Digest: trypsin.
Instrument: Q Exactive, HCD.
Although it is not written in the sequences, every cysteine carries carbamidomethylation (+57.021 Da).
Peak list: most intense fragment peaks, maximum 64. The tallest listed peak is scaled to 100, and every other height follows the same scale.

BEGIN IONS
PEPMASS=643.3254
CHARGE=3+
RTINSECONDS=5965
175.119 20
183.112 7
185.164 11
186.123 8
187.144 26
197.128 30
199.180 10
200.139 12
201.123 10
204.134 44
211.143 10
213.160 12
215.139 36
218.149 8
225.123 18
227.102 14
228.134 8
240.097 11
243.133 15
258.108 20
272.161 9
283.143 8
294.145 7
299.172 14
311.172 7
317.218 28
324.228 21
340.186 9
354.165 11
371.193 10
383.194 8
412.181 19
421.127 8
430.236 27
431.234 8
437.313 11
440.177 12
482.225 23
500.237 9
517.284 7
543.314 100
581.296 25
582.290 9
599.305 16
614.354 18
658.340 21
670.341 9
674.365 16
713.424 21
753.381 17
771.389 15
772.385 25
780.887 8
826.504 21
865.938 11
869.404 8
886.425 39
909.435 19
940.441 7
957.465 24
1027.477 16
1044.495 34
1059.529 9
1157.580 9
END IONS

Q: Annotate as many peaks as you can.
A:
mz,ion
204.134,y2
317.218,y3
543.314,y5
272.161,y5 2+
658.340,y6
772.385,y7
886.425,y8
957.465,y9
1044.495,y10
1157.580,y11
243.133,b2
500.237,b4
599.305,b5
670.341,b6
771.389,b7
186.123,y2-H2O
869.404,y8-NH3
940.441,y9-NH3
1027.477,y10-NH3
225.123,b2-H2O
354.165,b3-H2O
482.225,b4-H2O
581.296,b5-H2O
753.381,b7-H2O
215.139,a2
183.112,int IS-H2O
200.139,int QV-CO
201.123,int IS
227.102,int PE
228.134,int QV
240.097,int EQ-H2O
258.108,int EQ
299.172,int QVA
340.186,int PEI
371.193,int IEQ

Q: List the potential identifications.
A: EIEQVATISANNDPEIGK
Est. probability: 0.99